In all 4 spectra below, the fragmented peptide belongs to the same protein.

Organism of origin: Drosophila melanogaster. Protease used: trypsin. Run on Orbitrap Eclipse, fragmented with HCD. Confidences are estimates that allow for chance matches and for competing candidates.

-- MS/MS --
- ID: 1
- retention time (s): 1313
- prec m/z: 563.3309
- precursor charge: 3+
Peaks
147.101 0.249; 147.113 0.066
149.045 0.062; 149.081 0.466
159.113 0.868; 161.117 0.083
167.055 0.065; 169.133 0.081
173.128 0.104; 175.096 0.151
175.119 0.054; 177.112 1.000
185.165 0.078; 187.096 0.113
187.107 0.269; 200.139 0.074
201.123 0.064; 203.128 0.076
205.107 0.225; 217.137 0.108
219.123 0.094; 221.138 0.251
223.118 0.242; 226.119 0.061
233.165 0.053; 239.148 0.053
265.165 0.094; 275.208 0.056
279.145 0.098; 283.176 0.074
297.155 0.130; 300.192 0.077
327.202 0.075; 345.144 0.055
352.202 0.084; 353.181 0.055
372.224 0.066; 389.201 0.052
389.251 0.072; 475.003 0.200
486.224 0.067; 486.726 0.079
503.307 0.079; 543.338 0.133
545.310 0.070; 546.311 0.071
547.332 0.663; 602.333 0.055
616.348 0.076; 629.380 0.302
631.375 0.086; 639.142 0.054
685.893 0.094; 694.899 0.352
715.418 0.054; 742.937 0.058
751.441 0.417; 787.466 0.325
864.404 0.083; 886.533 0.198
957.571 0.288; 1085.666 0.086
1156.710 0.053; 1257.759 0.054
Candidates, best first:
- SVIMTAKAVGVELNKK (prob. 99%)
Matched peaks:
m/z 147.113: y1 +K
m/z 275.208: y2 +K
m/z 389.251: y3 +N
m/z 631.375: y5 +EL
m/z 787.466: y7 +GV
m/z 886.533: y8 +V
m/z 957.571: y9 +A
m/z 1085.666: y10 +K
m/z 543.338: y10^2+
m/z 1156.710: y11 +A
m/z 1257.759: y12 +T
m/z 629.380: y12^2+
m/z 694.899: y13^2+ +M
m/z 751.441: y14^2+ +I
m/z 187.107: b2 +SV
m/z 300.192: b3 +I
m/z 372.224: y3-NH3
m/z 685.893: y13-H2O^2+
m/z 159.113: a2
m/z 327.202: int. AVGV

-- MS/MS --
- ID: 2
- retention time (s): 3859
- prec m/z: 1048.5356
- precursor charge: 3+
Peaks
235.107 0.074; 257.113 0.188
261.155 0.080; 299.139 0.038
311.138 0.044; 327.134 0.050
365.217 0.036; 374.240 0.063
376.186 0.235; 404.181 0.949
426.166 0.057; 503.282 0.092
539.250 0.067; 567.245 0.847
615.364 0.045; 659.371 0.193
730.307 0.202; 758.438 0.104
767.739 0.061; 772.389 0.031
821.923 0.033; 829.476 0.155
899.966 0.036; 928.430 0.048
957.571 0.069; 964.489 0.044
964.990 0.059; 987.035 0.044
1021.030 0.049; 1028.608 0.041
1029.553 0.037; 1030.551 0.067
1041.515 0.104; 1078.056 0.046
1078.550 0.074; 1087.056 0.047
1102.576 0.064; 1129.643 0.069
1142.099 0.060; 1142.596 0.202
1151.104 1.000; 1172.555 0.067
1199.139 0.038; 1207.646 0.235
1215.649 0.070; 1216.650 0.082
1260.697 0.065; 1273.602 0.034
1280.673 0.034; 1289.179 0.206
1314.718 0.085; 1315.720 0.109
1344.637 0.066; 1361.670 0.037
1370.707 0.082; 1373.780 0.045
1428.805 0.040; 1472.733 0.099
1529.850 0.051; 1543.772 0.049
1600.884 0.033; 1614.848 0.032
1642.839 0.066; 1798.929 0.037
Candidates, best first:
- (ac)-VDFYYLPGSSPC(cam)RSVIMTAKAVGVELNK (prob. 99%)
Matched peaks:
m/z 261.155: y2 +NK
m/z 374.240: y3 +L
m/z 503.282: y4 +E
m/z 659.371: y6 +GV
m/z 758.438: y7 +V
m/z 829.476: y8 +A
m/z 957.571: y9 +K
m/z 1028.608: y10 +A
m/z 1260.697: y12 +MT
m/z 1373.780: y13 +I
m/z 987.035: y18^2+
m/z 1030.551: y19^2+ +S
m/z 1102.576: y21^2+ +GS
m/z 1151.104: y22^2+ +P
m/z 1207.646: y23^2+ +L
m/z 1289.179: y24^2+ +Y
m/z 1370.707: y25^2+ +Y
m/z 257.113: b2 +(ac)-VD
m/z 404.181: b3 +F
m/z 567.245: b4 +Y
m/z 730.307: b5 +Y
m/z 1142.099: y22-H2O^2+
m/z 1142.596: y22-NH3^2+
m/z 1199.139: y23-NH3^2+
m/z 1280.673: y24-NH3^2+
m/z 376.186: a3
m/z 539.250: a4
m/z 299.139: int. YY-CO
m/z 311.138: int. FY
m/z 327.134: int. YY
m/z 426.166: int. DFY

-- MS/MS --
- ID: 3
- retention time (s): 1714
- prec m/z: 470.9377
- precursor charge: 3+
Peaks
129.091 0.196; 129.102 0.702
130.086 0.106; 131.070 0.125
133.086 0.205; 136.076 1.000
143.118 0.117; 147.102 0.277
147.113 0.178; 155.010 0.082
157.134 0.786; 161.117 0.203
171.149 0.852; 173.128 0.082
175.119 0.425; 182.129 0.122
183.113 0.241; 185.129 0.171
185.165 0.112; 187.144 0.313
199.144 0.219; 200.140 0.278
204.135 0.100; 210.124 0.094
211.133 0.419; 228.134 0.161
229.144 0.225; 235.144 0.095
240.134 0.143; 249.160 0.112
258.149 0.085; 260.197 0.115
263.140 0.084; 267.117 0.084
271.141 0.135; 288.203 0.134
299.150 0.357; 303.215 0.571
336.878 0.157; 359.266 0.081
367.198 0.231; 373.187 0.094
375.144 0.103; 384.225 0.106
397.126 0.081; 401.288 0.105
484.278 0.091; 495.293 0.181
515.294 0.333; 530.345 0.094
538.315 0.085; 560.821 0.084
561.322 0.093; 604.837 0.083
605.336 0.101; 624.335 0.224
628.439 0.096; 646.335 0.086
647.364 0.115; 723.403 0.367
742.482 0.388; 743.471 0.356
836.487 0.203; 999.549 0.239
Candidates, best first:
- AIQVYLVEKYGK (prob. 99%)
Matched peaks:
m/z 147.113: y1 +K
m/z 204.135: y2 +G
m/z 367.198: y3 +Y
m/z 495.293: y4 +K
m/z 624.335: y5 +E
m/z 723.403: y6 +V
m/z 836.487: y7 +L
m/z 999.549: y8 +Y
m/z 185.129: b2 +AI
m/z 129.102: y1-H2O
m/z 130.086: y1-NH3
m/z 604.837: y10-H2O^2+
m/z 605.336: y10-NH3^2+
m/z 157.134: a2
m/z 136.076: Y immonium

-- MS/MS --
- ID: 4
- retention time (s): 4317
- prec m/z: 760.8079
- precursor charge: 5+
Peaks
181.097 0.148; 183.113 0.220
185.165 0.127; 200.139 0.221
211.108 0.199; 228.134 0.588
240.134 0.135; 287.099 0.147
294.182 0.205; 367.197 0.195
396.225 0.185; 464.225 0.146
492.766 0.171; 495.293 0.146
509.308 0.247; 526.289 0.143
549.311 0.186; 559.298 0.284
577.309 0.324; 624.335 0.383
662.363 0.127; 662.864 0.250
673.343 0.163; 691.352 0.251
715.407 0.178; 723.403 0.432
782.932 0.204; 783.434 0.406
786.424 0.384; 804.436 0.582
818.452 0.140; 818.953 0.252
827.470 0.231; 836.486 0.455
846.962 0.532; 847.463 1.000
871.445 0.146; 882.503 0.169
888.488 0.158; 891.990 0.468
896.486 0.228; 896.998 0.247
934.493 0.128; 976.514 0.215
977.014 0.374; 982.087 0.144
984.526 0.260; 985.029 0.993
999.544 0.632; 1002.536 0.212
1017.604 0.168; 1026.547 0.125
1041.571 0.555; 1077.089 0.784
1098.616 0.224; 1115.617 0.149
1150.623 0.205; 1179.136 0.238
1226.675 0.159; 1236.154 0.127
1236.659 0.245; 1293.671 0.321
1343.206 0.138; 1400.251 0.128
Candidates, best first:
- INPQHTIPTLVDNGFALWESRAIQVYLVEKYGK (prob. 99%)
Matched peaks:
m/z 367.197: y3 +YGK
m/z 495.293: y4 +K
m/z 624.335: y5 +E
m/z 723.403: y6 +V
m/z 836.486: y7 +L
m/z 999.544: y8 +Y
m/z 1098.616: y9 +V
m/z 1226.675: y10 +Q
m/z 827.470: y14^2+
m/z 891.990: y15^2+ +E
m/z 985.029: y16^2+ +W
m/z 1041.571: y17^2+ +L
m/z 1077.089: y18^2+ +A
m/z 1150.623: y19^2+ +F
m/z 1179.136: y20^2+ +G
m/z 786.424: y20^3+
m/z 1236.154: y21^2+ +N
m/z 1293.671: y22^2+ +D
m/z 1343.206: y23^2+ +V
m/z 228.134: b2 +IN
m/z 691.352: b6
m/z 804.436: b7 +I
m/z 1002.536: b9 +PT
m/z 1115.617: b10 +L
m/z 934.493: b25^3+
m/z 1026.547: b27^3+ +YL
m/z 818.953: y14-NH3^2+
m/z 976.514: y16-NH3^2+
m/z 211.108: b2-NH3
m/z 673.343: b6-H2O
m/z 984.526: b9-H2O
m/z 492.766: b9-H2O^2+
m/z 549.311: b10-H2O^2+
m/z 200.139: a2
m/z 287.099: int. DNG
m/z 464.225: int. PQHT
m/z 526.289: int. PTLVD
m/z 577.309: int. PQHTI
m/z 977.014: y16-NH3^2+ iso1
m/z 1236.659: y21^2+ iso1

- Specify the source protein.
  Glutathione S-transferase D1 (GstD1, P20432).

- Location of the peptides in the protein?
  VDFYYLPGSSPCRSVIMTAKAVGVELNK (2-29), SVIMTAKAVGVELNKK (15-30), INPQHTIPTLVDNGFALWESRAIQVYLVEKYGK (47-79), AIQVYLVEKYGK (68-79).

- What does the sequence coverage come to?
  62 of 209 residues, which is 30%.